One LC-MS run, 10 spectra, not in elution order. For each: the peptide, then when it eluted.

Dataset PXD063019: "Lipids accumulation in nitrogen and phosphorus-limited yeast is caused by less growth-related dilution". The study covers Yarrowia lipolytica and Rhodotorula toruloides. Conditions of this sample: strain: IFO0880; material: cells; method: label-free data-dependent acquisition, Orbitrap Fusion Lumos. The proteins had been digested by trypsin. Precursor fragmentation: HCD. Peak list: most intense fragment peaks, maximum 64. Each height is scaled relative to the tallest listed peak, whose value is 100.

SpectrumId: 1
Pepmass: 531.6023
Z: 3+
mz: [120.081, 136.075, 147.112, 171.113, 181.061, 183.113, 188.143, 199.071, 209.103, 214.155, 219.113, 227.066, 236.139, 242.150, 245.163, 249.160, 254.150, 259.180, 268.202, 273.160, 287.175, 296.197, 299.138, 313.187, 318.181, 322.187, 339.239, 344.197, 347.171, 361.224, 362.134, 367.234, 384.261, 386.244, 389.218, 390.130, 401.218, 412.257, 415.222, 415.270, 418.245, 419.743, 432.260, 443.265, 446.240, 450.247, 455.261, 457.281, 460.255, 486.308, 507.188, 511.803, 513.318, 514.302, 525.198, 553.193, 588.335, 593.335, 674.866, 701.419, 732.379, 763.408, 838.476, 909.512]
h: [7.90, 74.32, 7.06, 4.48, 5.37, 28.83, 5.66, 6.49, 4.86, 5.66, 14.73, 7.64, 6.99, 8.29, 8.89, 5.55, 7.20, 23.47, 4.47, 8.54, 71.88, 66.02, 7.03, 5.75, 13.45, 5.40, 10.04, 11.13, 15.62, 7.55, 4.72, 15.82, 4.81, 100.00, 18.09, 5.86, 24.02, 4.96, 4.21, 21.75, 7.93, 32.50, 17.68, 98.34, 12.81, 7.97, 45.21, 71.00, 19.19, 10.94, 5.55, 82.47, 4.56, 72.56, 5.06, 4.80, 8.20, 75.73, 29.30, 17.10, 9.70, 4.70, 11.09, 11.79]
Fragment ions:
mz,ion
136.075,imm. Y
147.112,y1+
227.066,b2-H2O+
313.187,internal-QAL
322.187,internal-LAH
390.130,b3-H2O+
419.743,y7++
450.247,y11+++
455.261,y8++
511.803,y9++
553.193,b4-H2O+
588.335,y5+
593.335,y10++
674.866,y11++
701.419,y6+
732.379,y12++
838.476,y7+
909.512,y8+
Ranked matches:
  EDYYLAHLEQALK (confident)
tR = 71.0 min

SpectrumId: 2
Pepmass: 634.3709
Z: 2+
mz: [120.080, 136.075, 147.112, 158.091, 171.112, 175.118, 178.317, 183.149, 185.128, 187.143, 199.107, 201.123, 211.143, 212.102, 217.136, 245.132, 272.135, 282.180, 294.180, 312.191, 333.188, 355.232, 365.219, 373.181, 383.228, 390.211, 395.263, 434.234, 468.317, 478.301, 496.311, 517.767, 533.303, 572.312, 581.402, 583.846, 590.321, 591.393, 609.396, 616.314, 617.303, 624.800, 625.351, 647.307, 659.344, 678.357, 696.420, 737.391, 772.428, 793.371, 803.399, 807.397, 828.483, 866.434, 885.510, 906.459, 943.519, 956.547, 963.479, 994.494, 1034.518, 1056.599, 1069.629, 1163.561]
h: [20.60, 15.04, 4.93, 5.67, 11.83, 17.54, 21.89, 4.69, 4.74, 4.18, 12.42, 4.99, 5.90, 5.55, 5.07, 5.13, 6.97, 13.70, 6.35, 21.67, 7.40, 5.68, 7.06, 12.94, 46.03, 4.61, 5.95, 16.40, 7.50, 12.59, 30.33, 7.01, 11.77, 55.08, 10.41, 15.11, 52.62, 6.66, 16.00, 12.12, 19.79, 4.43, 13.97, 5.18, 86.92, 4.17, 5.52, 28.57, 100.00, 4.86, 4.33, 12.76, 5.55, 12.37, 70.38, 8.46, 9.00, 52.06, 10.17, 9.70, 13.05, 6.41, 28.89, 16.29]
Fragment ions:
mz,ion
158.091,y1-NH3+
171.112,a2+
175.118,y1+
183.149,internal-PL-CO
185.128,internal-LA
199.107,b2+
201.123,internal-LS
211.143,internal-PL
282.180,internal-PLA
294.180,b3-H2O+
312.191,b3+
333.188,y3+
355.232,a4+
365.219,b4-H2O+
383.228,b4+
395.263,internal-PLAL
468.317,a5+
478.301,b5-H2O+
496.311,b5+
572.312,y6+
581.402,a6+
583.846,y12++
609.396,b6+
659.344,y7+
696.420,b7+
772.428,y8+
885.510,y9+
956.547,y10+
1069.629,y11+
Ranked matches:
  TPLALLSPAASAR (confident)
tR = 64.3 min

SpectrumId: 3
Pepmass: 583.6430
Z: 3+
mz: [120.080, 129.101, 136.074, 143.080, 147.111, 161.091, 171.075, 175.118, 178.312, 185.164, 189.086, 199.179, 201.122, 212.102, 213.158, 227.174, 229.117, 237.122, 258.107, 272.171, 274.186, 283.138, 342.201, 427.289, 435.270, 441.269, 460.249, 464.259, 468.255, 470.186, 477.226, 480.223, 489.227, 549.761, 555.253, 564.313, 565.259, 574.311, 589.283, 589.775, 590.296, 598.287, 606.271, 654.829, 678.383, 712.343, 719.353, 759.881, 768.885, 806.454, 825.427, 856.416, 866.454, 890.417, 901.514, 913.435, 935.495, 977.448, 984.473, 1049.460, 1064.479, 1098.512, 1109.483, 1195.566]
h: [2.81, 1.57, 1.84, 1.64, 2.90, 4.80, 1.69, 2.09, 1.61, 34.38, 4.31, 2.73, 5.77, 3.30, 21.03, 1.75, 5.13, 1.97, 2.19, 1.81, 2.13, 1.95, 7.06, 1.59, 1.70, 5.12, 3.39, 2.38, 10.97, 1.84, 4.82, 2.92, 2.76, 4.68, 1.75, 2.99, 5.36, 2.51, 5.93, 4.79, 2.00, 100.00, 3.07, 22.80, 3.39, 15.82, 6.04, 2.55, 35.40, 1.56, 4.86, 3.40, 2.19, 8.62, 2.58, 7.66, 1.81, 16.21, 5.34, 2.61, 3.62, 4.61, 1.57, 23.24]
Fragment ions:
mz,ion
129.101,y1-H2O+
147.111,y1+
185.164,a2+
199.179,internal-LL-CO
201.122,internal-LD-CO
212.102,internal-PN
213.158,b2+
227.174,internal-LL
229.117,internal-LD
283.138,internal-PNA
342.201,internal-LLD
441.269,b4+
477.226,y5+
549.761,y11++
589.283,y12-H2O++
589.775,y12-NH3++
598.287,y12++
606.271,y6+
654.829,y13++
712.343,y14++
719.353,y7+
759.881,y15-H2O++
768.885,y15++
825.427,y16++
856.416,y8+
913.435,y9+
984.473,y10+
1098.512,y11+
1195.566,y12+
Ranked matches:
  VLLDIPNAGHLEGGTDK (confident)
tR = 60.2 min

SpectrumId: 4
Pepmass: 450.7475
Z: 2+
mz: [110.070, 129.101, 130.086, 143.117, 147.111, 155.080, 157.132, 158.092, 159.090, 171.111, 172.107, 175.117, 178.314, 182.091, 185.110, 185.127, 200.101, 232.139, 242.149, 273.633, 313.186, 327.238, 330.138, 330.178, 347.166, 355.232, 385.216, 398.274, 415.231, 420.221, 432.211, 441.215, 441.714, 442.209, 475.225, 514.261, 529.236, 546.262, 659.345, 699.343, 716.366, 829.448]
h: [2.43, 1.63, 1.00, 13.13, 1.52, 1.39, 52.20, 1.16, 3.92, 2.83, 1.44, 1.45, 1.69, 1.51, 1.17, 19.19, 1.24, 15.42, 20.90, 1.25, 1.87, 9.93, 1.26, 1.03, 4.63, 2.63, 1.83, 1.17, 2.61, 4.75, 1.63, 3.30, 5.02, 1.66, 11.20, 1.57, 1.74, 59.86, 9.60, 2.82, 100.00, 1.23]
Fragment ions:
mz,ion
143.117,internal-LG-CO
157.132,a2+
158.092,y1-NH3+
171.111,internal-LG
172.107,internal-AQ-CO
175.117,y1+
185.127,b2+
200.101,internal-AQ
232.139,y2+
242.149,b3+
273.633,y5++
313.186,internal-IAQ
327.238,a4+
330.138,y3-NH3+
330.178,y6++
347.166,y3+
355.232,b4+
415.231,y8++
475.225,y4+
529.236,y5-NH3+
546.262,y5+
659.345,y6+
699.343,y7-NH3+
716.366,y7+
829.448,y8+
Ranked matches:
  ALGIAQDGR (confident)
tR = 29.3 min

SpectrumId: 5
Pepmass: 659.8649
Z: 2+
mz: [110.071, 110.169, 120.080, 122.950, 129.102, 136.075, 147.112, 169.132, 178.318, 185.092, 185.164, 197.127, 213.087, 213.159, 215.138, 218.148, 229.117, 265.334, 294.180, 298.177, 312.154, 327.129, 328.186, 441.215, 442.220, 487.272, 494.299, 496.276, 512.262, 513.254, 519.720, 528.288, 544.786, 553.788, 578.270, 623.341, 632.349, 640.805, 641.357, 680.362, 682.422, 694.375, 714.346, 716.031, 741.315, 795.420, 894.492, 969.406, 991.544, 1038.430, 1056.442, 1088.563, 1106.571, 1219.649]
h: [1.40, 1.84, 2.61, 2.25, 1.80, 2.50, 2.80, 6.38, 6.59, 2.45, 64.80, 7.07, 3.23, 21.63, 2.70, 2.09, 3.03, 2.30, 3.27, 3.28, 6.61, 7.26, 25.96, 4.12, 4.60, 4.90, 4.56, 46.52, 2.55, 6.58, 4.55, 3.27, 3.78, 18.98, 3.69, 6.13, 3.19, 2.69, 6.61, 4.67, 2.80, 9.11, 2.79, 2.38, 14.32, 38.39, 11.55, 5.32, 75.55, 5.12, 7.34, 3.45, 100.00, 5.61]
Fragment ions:
mz,ion
120.080,imm. F
129.102,y1-H2O+
147.112,y1+
169.132,internal-PV-CO
185.092,internal-DP-CO
185.164,a2+
197.127,internal-PV
213.087,internal-DP
213.159,b2+
229.117,internal-ID
294.180,y2+
298.177,internal-PVT
312.154,internal-DPV
328.186,b3+
487.272,y9-H2O++
494.299,y4+
496.276,y9++
544.786,y10-H2O++
553.788,y10++
623.341,y5+
694.375,y6+
795.420,y7+
894.492,y8+
991.544,y9+
1088.563,y10-H2O+
1106.571,y10+
1219.649,y11+
Ranked matches:
  VIDPVTAETVFK (confident)
tR = 65.5 min

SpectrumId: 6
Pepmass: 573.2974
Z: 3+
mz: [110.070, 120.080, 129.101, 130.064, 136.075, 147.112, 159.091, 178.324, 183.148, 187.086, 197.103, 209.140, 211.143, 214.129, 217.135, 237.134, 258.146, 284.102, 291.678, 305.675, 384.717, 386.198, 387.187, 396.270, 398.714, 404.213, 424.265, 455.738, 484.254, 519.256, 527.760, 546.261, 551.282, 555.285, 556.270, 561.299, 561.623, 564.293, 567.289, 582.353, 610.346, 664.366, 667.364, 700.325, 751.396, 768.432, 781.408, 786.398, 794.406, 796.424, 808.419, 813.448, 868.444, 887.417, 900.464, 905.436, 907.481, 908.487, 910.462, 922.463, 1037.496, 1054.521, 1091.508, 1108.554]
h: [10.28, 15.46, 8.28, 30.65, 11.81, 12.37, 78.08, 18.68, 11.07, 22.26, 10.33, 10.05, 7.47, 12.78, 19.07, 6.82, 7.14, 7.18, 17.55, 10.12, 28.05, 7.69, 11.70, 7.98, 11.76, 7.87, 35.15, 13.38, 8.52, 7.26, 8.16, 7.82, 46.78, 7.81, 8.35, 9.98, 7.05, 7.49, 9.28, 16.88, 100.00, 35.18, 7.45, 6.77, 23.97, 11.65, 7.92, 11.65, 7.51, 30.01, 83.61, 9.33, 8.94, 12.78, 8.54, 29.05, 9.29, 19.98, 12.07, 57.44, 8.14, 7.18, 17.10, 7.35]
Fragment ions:
mz,ion
120.080,imm. F
129.101,y1-H2O+
147.112,y1+
159.091,imm. W
183.148,internal-PL-CO
197.103,b2-NH3+
211.143,internal-PL
214.129,b2+
258.146,y2-H2O+
305.675,b5++
386.198,y3-H2O+
387.187,y3-NH3+
396.270,a4+
398.714,b6++
404.213,y3+
424.265,b4+
455.738,b7++
484.254,b8++
519.256,b9-NH3++
527.760,b9++
546.261,y9-NH3++
551.282,y4+
567.289,precursor-H2O+++
582.353,a5+
610.346,b5+
664.366,y5+
751.396,y6+
768.432,a6+
786.398,b13++
796.424,b6+
808.419,y7+
905.436,y8-NH3+
910.462,b7+
922.463,y8+
1037.496,b9-NH3+
1054.521,b9+
1091.508,y9-NH3+
1108.554,y9+
Ranked matches:
  GRPLWWNGSLFQEK (confident)
tR = 70.5 min

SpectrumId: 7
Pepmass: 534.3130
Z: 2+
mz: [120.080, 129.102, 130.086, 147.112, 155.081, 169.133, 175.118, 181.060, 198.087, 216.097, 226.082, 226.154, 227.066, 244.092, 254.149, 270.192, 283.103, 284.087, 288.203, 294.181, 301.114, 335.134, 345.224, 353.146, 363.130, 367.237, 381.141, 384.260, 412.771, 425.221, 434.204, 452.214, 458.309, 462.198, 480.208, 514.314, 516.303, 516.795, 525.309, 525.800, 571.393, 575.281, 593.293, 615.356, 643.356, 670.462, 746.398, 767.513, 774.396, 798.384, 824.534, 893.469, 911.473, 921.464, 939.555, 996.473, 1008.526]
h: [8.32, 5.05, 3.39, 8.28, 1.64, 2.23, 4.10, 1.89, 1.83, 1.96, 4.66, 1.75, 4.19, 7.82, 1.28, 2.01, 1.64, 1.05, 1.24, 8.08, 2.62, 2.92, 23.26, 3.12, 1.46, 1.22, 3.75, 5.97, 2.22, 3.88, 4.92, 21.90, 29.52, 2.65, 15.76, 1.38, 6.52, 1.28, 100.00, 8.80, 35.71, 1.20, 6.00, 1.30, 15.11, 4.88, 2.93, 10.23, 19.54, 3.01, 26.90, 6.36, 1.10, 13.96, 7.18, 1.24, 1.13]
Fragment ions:
mz,ion
155.081,internal-GP
175.118,y1+
216.097,a2+
226.082,b2-H2O+
227.066,b2-NH3+
244.092,b2+
254.149,internal-GPV
283.103,b3-H2O+
284.087,b3-NH3+
288.203,y2+
301.114,b3+
345.224,y3+
367.237,internal-GPVL
381.141,b4-NH3+
384.260,y7++
412.771,y8++
458.309,y4+
480.208,b5-NH3+
525.309,precursor-H2O++
525.800,precursor-NH3++
571.393,y5+
593.293,b6-NH3+
670.462,y6+
767.513,y7+
824.534,y8+
939.555,y9+
Ranked matches:
  QDGPVLLGLR (confident)
Probably mixed in: RLPFEMFK (2+, m/z 534.29): y1+ 147.112, b2+ 270.192, y2+ 294.181, y3+ 425.221, b4+ 514.314, b5+ 643.356, b6+ 774.396, y6+ 798.384, y7+ 911.473, b7+ 921.464
tR = 62.5 min

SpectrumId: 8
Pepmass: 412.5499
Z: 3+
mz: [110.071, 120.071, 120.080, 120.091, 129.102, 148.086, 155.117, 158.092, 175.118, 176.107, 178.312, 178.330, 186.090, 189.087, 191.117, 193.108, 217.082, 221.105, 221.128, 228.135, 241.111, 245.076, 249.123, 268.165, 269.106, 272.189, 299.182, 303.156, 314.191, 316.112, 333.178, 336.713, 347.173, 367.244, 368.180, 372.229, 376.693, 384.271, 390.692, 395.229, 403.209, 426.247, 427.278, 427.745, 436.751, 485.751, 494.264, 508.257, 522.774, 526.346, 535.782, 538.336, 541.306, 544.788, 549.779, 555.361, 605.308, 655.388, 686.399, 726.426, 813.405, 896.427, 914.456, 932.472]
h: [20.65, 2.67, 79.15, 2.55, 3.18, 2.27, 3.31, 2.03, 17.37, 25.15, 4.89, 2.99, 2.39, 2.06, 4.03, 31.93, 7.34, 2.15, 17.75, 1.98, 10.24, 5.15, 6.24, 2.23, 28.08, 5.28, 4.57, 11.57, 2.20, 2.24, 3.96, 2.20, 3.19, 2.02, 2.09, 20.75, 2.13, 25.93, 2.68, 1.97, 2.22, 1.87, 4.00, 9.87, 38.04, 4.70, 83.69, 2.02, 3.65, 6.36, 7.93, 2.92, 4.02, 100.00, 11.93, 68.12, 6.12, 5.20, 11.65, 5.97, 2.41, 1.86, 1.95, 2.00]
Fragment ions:
mz,ion
120.080,imm. F
158.092,y1-NH3+
175.118,y1+
189.087,internal-TD-CO
217.082,internal-TD
221.128,a2+
245.076,internal-DE
249.123,b2+
272.189,y4++
314.191,y2-NH3+
316.112,internal-DEA
336.713,y5++
372.229,y6++
427.278,y3-NH3+
427.745,y7-H2O++
436.751,y7++
485.751,y8-NH3++
494.264,y8++
526.346,y4-NH3+
535.782,y9-H2O++
544.788,y9++
655.388,y5-NH3+
726.426,y6-NH3+
Ranked matches:
  FTDEAEVIRR (confident)
tR = 33.3 min

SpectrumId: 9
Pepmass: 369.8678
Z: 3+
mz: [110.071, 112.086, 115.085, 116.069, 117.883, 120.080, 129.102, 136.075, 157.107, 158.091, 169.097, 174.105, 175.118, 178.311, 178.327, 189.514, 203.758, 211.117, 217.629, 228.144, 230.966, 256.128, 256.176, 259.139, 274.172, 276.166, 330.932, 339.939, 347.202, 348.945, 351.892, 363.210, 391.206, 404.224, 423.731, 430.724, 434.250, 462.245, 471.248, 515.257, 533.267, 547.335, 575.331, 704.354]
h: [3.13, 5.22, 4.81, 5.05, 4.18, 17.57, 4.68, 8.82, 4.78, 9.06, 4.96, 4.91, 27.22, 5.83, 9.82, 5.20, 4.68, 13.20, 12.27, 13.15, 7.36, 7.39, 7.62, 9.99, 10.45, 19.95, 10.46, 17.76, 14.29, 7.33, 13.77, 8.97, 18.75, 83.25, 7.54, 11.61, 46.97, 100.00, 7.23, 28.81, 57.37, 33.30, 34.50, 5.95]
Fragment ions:
mz,ion
112.086,imm. R-NH3
136.075,imm. Y
157.107,y1-H2O+
158.091,y1-NH3+
174.105,y3++
175.118,y1+
211.117,b2-NH3+
228.144,b2+
259.139,y2-NH3+
276.166,y2+
347.202,y3+
363.210,a3+
391.206,b3+
404.224,y4+
434.250,a4+
462.245,b4+
515.257,y5-H2O+
533.267,y5+
547.335,a5+
575.331,b5+
Ranked matches:
  ARYAIEGATR (confident)
tR = 22.6 min

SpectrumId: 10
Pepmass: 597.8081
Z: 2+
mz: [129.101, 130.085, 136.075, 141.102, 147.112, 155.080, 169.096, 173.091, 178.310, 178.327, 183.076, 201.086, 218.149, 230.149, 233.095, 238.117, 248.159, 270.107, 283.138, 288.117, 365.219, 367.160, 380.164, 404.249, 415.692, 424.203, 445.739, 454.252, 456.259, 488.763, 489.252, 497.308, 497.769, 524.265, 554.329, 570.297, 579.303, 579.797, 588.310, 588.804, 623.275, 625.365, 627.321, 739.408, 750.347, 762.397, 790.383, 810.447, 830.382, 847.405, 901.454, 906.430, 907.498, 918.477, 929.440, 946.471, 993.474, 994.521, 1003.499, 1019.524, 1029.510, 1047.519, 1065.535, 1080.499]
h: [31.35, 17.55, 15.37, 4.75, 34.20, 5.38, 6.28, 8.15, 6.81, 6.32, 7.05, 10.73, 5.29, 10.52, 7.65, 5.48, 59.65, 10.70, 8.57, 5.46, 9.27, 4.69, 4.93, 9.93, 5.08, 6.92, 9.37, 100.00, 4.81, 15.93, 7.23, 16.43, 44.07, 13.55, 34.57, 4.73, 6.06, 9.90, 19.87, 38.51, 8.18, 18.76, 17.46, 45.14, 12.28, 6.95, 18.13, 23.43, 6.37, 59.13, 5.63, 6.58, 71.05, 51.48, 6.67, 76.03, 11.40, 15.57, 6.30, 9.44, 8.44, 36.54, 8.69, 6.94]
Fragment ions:
mz,ion
129.101,y1-H2O+
130.085,y1-NH3+
141.102,internal-PA-CO
147.112,y1+
155.080,internal-GP
169.096,internal-PA
173.091,a2+
183.076,b2-H2O+
201.086,b2+
270.107,b3-H2O+
283.138,internal-PAN
288.117,b3+
367.160,b4-H2O+
445.739,y10-NH3++
454.252,y10++
488.763,y11-H2O++
489.252,y11-NH3++
497.308,y5+
497.769,y11++
554.329,y6+
588.804,precursor-H2O++
623.275,b7-H2O+
625.365,y7+
739.408,y8+
810.447,y9+
907.498,y10+
994.521,y11+
Ranked matches:
  EASPANAGPGPVK (confident)
Probably mixed in: RLGENGYGVTK (2+, m/z 597.32): y2+ 248.159, y4+ 404.249, b4+ 456.259, b5+ 570.297, b6+ 627.321, b7+ 790.383, b8+ 847.405, b9+ 946.471, b10+ 1047.519
tR = 22.9 min